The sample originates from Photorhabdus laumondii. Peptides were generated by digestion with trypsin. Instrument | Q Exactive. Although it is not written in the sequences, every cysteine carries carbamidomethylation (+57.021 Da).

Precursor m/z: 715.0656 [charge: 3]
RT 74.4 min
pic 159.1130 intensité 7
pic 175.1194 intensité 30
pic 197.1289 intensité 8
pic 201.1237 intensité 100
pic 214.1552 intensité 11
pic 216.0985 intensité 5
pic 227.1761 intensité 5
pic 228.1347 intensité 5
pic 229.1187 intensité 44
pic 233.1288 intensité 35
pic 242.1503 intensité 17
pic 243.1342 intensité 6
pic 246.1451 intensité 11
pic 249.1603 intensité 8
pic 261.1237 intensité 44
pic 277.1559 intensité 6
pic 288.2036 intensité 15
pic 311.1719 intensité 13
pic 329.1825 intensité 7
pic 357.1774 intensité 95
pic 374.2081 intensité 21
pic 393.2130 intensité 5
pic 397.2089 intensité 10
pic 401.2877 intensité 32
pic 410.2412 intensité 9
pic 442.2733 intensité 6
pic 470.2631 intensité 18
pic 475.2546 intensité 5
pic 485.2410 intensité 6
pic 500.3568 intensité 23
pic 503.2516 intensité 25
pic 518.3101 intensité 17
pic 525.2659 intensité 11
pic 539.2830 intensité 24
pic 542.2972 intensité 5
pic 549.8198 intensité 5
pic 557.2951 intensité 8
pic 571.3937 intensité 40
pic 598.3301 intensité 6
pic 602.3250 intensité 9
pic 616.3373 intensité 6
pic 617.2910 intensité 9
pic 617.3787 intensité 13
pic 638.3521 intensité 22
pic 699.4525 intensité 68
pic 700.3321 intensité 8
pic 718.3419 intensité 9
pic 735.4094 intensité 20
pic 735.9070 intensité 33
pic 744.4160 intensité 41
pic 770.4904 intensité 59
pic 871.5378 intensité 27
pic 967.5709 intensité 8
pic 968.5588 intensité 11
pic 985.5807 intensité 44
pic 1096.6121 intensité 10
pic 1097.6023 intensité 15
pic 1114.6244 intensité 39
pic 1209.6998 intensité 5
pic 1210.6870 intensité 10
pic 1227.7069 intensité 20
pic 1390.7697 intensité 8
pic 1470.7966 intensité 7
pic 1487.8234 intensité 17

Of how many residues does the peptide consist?
The peptide has 19 residues.

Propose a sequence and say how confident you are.
DIQISVPYLENTAQAVLIR
Conf.: 99%

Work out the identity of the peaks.
- 175.1194: y1+
- 288.2036: y2+
- 401.2877: y3+
- 500.3568: y4+
- 571.3937: y5+
- 699.4525: y6+
- 770.4904: y7+
- 871.5378: y8+
- 985.5807: y9+
- 1114.6244: y10+
- 1227.7069: y11+
- 1390.7697: y12+
- 1487.8234: y13+
- 744.4160: y13++
- 229.1187: b2+
- 357.1774: b3+
- 470.2631: b4+
- 557.2951: b5+
- 967.5709: y9-H2O+
- 968.5588: y9-NH3+
- 1096.6121: y10-H2O+
- 1097.6023: y10-NH3+
- 1209.6998: y11-H2O+
- 1210.6870: y11-NH3+
- 1470.7966: y13-NH3+
- 735.9070: y13-NH3++
- 539.2830: b5-H2O+
- 638.3521: b6-H2O+
- 735.4094: b7-H2O+
- 201.1237: a2+
- 329.1825: a3+
- 442.2733: a4+
- 197.1289: internal VP
- 214.1552: internal IQ-CO
- 216.0985: internal NT
- 227.1761: internal LI
- 233.1288: internal PY-CO
- 242.1503: internal IQ
- 243.1342: internal LE
- 249.1603: internal YL-CO
- 261.1237: internal PY
- 277.1559: internal YL
- 374.2081: internal PYL
- 503.2516: internal PYLE
- 617.2910: internal PYLEN
- 718.3419: internal PYLENT

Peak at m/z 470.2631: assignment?
You are looking at b4+ at m/z 470.2631, which corresponds to the first 4 residues (DIQI), charge 1+.

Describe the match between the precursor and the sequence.
The expected m/z is 715.0634, making the error +3.0 ppm.